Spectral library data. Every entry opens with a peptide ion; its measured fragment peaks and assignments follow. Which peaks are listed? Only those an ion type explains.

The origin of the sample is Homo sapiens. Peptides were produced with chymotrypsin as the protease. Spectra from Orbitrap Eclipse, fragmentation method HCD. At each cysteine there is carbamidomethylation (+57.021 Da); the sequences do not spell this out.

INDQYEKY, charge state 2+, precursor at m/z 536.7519
136.076, 100 = imm. Y;
182.081, 98 = y1;
228.135, 10 = b2;
310.178, 23 = y2;
343.164, 9 = b3;
358.138, 11 = internal NDQ;
407.160, 7 = internal DQY;
421.212, 9 = y3-H2O;
439.224, 15 = y3;
521.205, 8 = internal NDQY;
602.293, 12 = y4;
845.384, 15 = y6;
891.443, 14 = b7;
942.411, 10 = y7-NH3;
959.427, 31 = y7
Match confidence: 99%